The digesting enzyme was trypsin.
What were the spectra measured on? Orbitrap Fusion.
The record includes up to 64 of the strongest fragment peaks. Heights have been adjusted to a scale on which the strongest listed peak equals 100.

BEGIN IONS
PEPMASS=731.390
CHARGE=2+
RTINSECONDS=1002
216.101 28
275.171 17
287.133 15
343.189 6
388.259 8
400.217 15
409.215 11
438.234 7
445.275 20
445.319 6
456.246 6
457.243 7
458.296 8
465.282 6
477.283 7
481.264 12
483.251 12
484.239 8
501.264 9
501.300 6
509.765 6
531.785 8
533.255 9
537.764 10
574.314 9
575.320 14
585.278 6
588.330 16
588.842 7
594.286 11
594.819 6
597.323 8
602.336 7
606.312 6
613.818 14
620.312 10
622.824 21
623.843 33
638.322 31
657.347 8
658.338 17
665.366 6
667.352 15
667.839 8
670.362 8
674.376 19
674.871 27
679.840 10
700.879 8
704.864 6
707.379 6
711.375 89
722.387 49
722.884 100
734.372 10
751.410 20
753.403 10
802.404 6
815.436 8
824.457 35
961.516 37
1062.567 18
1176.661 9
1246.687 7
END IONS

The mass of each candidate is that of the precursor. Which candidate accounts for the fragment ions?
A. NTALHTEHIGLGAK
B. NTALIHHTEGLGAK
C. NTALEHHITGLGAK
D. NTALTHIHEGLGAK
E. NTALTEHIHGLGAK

Answer: D

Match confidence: very strong, 99%
Ion assignments: b_2 (216.10) | y_3 (275.17) | b_3 (287.13) | y_4 (388.26) | b_4 (400.22) | y_5 (445.28) | internal LTHI (465.28) | y_9²⁺ (481.26) | b_5-H2O (483.25) | b_5-NH3 (484.24) | b_5 (501.26) | y_10²⁺ (531.79) | b_10²⁺ (537.76) | y_6 (574.31) | y_11²⁺ (588.33) | b_12-H2O²⁺ (613.82) | b_6-H2O (620.31) | b_12²⁺ (622.82) | y_12²⁺ (623.84) | b_6 (638.32) | b_13²⁺ (658.34) | y_13-H2O²⁺ (665.37) | y_13²⁺ (674.38) | y_13²⁺ M+1 (674.87) | y_7 (711.38) | p-H2O²⁺ (722.39) | p-NH3²⁺ (722.88) | b_7-NH3 (734.37) | b_7 (751.41) | y_8 (824.46) | y_9 (961.52) | y_10 (1062.57) | y_12 (1246.69)